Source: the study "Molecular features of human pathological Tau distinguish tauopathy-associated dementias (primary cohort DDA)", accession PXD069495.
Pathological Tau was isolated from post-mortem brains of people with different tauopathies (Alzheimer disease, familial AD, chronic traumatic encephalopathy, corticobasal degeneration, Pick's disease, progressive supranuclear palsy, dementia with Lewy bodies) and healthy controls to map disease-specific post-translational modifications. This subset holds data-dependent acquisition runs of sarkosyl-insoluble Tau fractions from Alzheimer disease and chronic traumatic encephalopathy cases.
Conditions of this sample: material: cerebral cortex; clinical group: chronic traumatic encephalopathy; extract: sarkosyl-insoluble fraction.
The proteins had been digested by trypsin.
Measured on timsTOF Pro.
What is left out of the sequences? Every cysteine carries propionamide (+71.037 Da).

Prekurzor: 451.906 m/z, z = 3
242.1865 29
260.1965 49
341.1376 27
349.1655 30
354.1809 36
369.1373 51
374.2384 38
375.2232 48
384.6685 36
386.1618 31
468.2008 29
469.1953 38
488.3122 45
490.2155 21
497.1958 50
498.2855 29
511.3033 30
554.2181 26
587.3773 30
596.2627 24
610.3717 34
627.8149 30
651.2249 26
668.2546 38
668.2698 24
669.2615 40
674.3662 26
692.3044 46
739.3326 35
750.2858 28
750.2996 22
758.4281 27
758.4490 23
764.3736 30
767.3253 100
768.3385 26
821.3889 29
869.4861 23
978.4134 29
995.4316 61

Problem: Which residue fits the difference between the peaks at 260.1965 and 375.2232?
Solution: Gap 115.0267: aspartate (D), residue mass 115.0269.

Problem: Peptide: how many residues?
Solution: 12 amino acid residues.

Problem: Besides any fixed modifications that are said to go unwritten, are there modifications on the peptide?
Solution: No reportable modification.

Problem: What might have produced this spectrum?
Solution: VCGHQGNVLDIK, 99%

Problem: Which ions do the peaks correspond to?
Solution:
y2-H2O	242.1865
y2	260.1965
y3	375.2232
b4	468.2008
y4	488.3122
internal-CGHQ	497.1958
y5	587.3773
b5	596.2627
y11^2+	627.8149
a7	739.3326
b7-NH3	750.2996
y7	758.4490
b7	767.3253
y8-NH3	869.4861

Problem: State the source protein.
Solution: Coronin-2B (CORO2B, Q9UQ03), residues 83 to 94.

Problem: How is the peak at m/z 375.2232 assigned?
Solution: The m/z 375.2232 peak is y3, meaning the last 3 residues (DIK), charge 1+.

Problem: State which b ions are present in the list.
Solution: b4, b5 and b7.

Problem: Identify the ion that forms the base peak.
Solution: The ion b7 gives the peak at m/z 767.3253; it corresponds to the first 7 residues (VCGHQGN), charge 1+.